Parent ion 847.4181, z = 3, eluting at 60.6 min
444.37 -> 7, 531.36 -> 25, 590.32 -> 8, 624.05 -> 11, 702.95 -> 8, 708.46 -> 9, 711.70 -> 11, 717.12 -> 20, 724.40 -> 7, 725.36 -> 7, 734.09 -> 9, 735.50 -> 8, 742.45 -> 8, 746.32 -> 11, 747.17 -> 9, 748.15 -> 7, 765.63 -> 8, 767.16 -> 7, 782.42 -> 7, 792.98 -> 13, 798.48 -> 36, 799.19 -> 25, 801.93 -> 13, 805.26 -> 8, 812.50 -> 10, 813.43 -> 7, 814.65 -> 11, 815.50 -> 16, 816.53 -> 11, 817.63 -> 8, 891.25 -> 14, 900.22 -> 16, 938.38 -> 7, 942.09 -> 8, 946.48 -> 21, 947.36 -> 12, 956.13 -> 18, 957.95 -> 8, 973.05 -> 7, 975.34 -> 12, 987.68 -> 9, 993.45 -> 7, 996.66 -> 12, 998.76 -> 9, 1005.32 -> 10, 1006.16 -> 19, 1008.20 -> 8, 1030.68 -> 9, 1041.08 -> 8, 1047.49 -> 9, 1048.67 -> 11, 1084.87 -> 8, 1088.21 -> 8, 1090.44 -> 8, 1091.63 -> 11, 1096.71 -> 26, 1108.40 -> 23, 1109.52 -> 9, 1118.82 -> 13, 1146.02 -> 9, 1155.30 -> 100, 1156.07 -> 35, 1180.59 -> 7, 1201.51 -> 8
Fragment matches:
y4: 444.37
y5 +S: 531.36
y9: 946.48
y10 +T: 1047.49
y15++: 717.12
y17++ +AV: 801.93
y19++ +PV: 900.22
b7: 742.45
b9 +PV: 938.38
b11 +AV: 1108.40
b20++: 956.13
b24++: 1155.30
b7-H2O: 724.40
b7-NH3: 725.36
b11-H2O: 1090.44
b15-H2O++: 702.95
b21-H2O++: 996.66
b23-H2O++: 1096.71
y9 isotope: 947.36
b11 isotope: 1109.52
Peptide: GAPDWNTPVAVAADGATDNSVSLVGR
Probability: 90%
Theoretical neutral mass: 2539.2303 Da | Matched intensity: 42% | Bonds covered: 9 of 25 | Observed mass: 2539.232 Da | Order not shown by the fragments: G1-T7, P8-V9, A10-V11, A12-A16, D18-S20, L23-V24, G25-R26

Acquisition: The sample under study is from Trypanosoma cruzi Dm28c. The study looks for protein interactors of the mRNA export factors TcSub2 and TceIF4AIII in Trypanosoma cruzi, to find new parts of the trypanosome mRNA maturation and export machinery. Each bait purification is paired with a wild-type control purification. The protein sample was treated with trypsin for digestion. Data acquired on LTQ Orbitrap XL ETD. Fragment m/z values are accurate only to about 0.5.